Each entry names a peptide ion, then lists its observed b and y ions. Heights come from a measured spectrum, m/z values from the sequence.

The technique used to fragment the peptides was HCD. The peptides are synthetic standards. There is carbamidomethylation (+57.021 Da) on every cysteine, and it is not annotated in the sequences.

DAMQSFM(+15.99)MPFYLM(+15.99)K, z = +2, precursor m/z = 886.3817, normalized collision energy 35
```text
• 147.113; 562 = y1
• 187.071; 462 = b2
• 294.148; 680 = y2
• 318.112; 414 = b3
• 407.232; 417 = y3
• 446.170; 107 = b4
• 533.202; 144 = b5
• 570.296; 294 = y4
• 717.364; 108 = y5
• 814.417; 999 = y6
• 945.457; 265 = y7
• 1239.561; 144 = y9
```

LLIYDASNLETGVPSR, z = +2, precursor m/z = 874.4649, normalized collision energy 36
```text
• 175.119; 165 = y1
• 227.175; 999 = b2
• 262.151; 31 = y2
• 340.259; 97 = b3
• 359.204; 763 = y3
• 458.272; 54 = y4
• 503.323; 4 = b4
• 515.294; 184 = y5
• 616.341; 338 = y6
• 689.387; 6 = b6
• 745.384; 260 = y7
• 858.468; 154 = y8
• 890.462; 8 = b8
• 972.511; 173 = y9
• 1003.546; 6 = b9
• 1059.543; 344 = y10
• 1130.580; 436 = y11
• 1245.607; 403 = y12
• 1408.670; 479 = y13
• 1521.754; 142 = y14
• 1634.838; 7 = y15
```

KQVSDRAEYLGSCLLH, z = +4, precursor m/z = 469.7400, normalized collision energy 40
```text
• 156.077; 999 = y1
• 257.161; 29 = b2
• 269.161; 212 = y2
• 271.641; 27 = y4++
• 315.157; 21 = y5++
• 356.229; 28 = b3
• 357.698; 11 = b6++
• 382.245; 99 = y3
• 393.217; 14 = b7++
• 440.224; 20 = y11+++
• 457.738; 256 = b8++
• 539.270; 156 = b9++
• 542.276; 69 = y4
• 595.812; 22 = b10++
• 624.323; 18 = b11++
• 629.308; 36 = y5
• 667.839; 7 = b12++
• 686.329; 52 = y6
• 914.469; 73 = b8
• 1077.532; 10 = b9
```

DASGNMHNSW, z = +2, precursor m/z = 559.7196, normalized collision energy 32
```text
• 187.071; 829 = b2
• 205.097; 999 = y1
• 274.103; 118 = b3
• 292.129; 202 = y2
• 466.688; 35 = y8++
• 543.231; 384 = y4
• 674.271; 161 = y5
• 713.267; 57 = b7
• 788.314; 103 = y6
• 827.310; 121 = b8
• 845.336; 347 = y7
• 914.342; 227 = b9
• 932.368; 583 = y8
```

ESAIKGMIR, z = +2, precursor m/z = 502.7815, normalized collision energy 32
```text
• 175.119; 175 = y1
• 217.082; 73 = b2
• 288.119; 300 = b3
• 288.203; 40 = y2
• 302.684; 148 = y5++
• 359.226; 121 = y6++
• 394.744; 202 = y7++
• 401.203; 33 = b4
• 419.243; 60 = y3
• 438.260; 358 = y8++
• 476.265; 970 = y4
• 586.320; 14 = b6
• 604.360; 999 = y5
• 717.444; 276 = y6
• 788.481; 170 = y7
• 830.444; 9 = b8
• 875.513; 40 = y8
```

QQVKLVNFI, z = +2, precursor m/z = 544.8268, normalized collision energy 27
```text
• 132.102; 670 = y1
• 257.124; 225 = b2
• 279.170; 999 = y2
• 356.193; 133 = b3
• 393.213; 189 = y3
• 405.745; 65 = b7++
• 479.279; 280 = b8++
• 484.288; 28 = b4
• 492.282; 41 = y4
• 597.372; 63 = b5
• 605.366; 31 = y5
• 696.440; 240 = b6
• 733.461; 307 = y6
• 810.483; 352 = b7
• 832.529; 451 = y7
• 957.552; 221 = b8
• 960.588; 53 = y8
```

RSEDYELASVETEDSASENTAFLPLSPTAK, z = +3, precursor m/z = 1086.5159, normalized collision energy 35
```text
• 147.113; 70 = y1
• 218.150; 152 = y2
• 244.140; 24 = b2
• 319.198; 71 = y3
• 373.183; 42 = b3
• 416.250; 763 = y4
• 447.204; 38 = b7++
• 482.722; 47 = b8++
• 488.210; 363 = b4
• 503.282; 369 = y5
• 526.238; 35 = b9++
• 616.366; 42 = y6
• 651.273; 92 = b5
• 713.419; 999 = y7
• 780.316; 453 = b6
• 826.503; 169 = y8
• 893.400; 260 = b7
• 964.437; 327 = b8
• 973.572; 95 = y9
• 1044.609; 102 = y10
• 1051.469; 250 = b9
• 1145.656; 35 = y11
• 1150.537; 184 = b10
• 1259.699; 44 = y12
• 1279.580; 208 = b11
• 1380.628; 46 = b12
• 1509.670; 44 = b13
• 1624.697; 71 = b14
• 1782.766; 31 = b16
```

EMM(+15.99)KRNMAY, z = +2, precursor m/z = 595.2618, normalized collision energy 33
```text
• 182.081; 999 = y1
• 253.118; 435 = y2
• 261.090; 408 = b2
• 391.703; 57 = y6++
• 403.686; 94 = b6++
• 408.126; 84 = b3
• 465.220; 335 = y7++
• 469.206; 123 = b7++
• 504.725; 333 = b8++
• 530.740; 498 = y8++
• 654.303; 584 = y5
• 692.322; 79 = b5
• 782.398; 627 = y6
• 806.365; 84 = b6
• 929.433; 602 = y7
• 937.405; 110 = b7
• 1008.442; 107 = b8
```

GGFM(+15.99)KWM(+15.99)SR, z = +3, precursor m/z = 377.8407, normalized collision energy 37
```text
• 115.050; 337 = b2
• 175.119; 778 = y1
• 205.097; 103 = y3++
• 262.119; 76 = b3
• 262.151; 498 = y2
• 362.184; 237 = y5++
• 409.186; 465 = y3
• 435.702; 117 = y6++
• 595.266; 999 = y4
• 723.361; 157 = y5
```